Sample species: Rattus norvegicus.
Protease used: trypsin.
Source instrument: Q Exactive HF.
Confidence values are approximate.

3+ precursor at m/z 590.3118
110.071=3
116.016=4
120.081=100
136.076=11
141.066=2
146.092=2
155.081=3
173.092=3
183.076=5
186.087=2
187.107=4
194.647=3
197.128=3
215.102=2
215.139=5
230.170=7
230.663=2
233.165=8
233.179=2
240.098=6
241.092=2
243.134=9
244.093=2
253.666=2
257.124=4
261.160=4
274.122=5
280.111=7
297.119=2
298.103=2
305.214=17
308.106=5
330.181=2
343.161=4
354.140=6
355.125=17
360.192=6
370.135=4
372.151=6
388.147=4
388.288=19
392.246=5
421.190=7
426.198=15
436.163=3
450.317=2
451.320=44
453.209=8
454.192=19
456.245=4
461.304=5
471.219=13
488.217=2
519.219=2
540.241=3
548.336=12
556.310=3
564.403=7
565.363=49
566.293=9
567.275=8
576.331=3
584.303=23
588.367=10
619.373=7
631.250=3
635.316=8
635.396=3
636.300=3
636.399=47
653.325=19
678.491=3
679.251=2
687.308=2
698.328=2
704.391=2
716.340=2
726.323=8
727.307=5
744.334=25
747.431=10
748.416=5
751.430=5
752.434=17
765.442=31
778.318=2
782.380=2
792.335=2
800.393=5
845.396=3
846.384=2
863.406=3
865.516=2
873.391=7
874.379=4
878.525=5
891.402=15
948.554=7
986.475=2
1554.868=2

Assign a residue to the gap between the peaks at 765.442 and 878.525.
With a residue mass of 113.084, leucine or isoleucine (L/I) matches the gap of 113.083.

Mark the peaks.
451.320 is y1, 565.363 is y2, 636.399 is y3, 765.442 is y4, 878.525 is y5, 257.124 is b2, 372.151 is b3, 471.219 is b4, 584.303 is b5, 744.334 is b6, 891.402 is b7, 548.336 is y2-NH3, 619.373 is y3-NH3, 747.431 is y4-H2O, 748.416 is y4-NH3, 240.098 is b2-NH3, 354.140 is b3-H2O, 355.125 is b3-NH3, 453.209 is b4-H2O, 454.192 is b4-NH3, 566.293 is b5-H2O, 567.275 is b5-NH3, 726.323 is b6-H2O, 727.307 is b6-NH3, 873.391 is b7-H2O, 874.379 is b7-NH3, 986.475 is b8-H2O, 556.310 is a5, 716.340 is a6, 863.406 is a7, 186.087 is int(AN), 187.107 is int(DV-CO), 215.102 is int(DV), 215.139 is int(LE-CO), 233.165 is int(FL-CO), 243.134 is int(LE), 244.093 is int(QD), 261.160 is int(FL), 274.122 is int(LC[+57.0215]), 280.111 is int(C[+57.0215]F-CO), 308.106 is int(C[+57.0215]F), 343.161 is int(QDV), 421.190 is int(LC[+57.0215]F), 456.245 is int(QDVL), 488.217 is int(DVLC[+57.0215]), 120.081 is imm(F), 305.214 is tag ion

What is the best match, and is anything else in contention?
QQDVLC[+57.0215]FLEANK[+304.2071]
ID confidence: 0.99

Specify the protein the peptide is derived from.
SH3 domain-binding glutamic acid-rich-like protein 1 (Sh3bgrl, A0A8I6GHH3), residues 146 to 157 (other genes whose proteins hold it: 1).

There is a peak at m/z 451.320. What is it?
The signal at m/z 451.320 is annotated y1: the last residue (K), charge 1+.